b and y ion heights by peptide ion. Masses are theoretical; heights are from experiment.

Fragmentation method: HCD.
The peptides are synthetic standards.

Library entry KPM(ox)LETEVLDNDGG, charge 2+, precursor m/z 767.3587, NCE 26
133.061	3	y2
226.155	5	b2
248.088	15	y3
362.131	13	y4
373.190	2	b3
423.207	4	b7++
472.742	11	b8++
477.158	20	y5
486.274	4	b4
529.284	7	b9++
586.797	6	b10++
590.242	19	y6
615.317	9	b5
643.818	3	b11++
689.310	5	y7
701.332	19	b12++
716.365	7	b6
729.843	4	b13++
845.407	41	b7
944.476	100	b8
1057.560	55	b9
1172.587	28	b10
1286.630	8	b11

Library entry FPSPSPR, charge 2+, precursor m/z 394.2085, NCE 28
175.119	2	y1
228.632	23	y4++
245.128	21	b2
272.148	6	y5++
272.172	3	y2
320.674	100	y6++
332.160	8	b3
359.204	7	y3
456.257	91	y4
543.289	94	y5
640.341	38	y6

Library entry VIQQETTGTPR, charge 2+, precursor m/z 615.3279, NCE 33
175.119	26	y1
213.160	33	b2
272.172	40	y2
341.218	19	b3
373.219	9	y3
430.241	37	y4
509.252	5	y9++
531.289	45	y5
565.794	4	y10++
598.320	5	b5
632.336	73	y6
761.379	74	y7
889.437	100	y8
1017.496	86	y9

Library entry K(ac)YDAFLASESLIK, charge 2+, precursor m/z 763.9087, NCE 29
147.113	15	y1
260.197	15	y2
334.176	38	b2
373.281	5	y3
449.203	65	b3
460.313	14	y4
520.240	23	b4
667.309	9	b5
676.388	28	y6
747.425	50	y7
780.393	11	b6
851.430	3	b7
860.509	52	y8
1007.577	52	y9
1078.614	27	y10
1193.641	100	y11
1356.705	20	y12

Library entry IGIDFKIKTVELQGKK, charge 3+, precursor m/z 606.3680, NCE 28
147.113	14	y1
171.113	14	b2
284.197	2	b3
332.229	2	y3
399.224	5	b4
451.769	5	y8++
508.811	5	b9++
515.816	5	y9++
558.345	5	b10++
572.358	2	y10++
573.372	7	y5
622.866	2	b11++
636.406	7	y11++
674.387	7	b6
702.414	12	y6
709.940	16	y12++
767.454	35	y13++
787.471	2	b7
801.483	5	y7
823.996	23	y14++
835.996	5	b15++
852.506	100	y15++
902.531	9	y8
1030.625	2	y9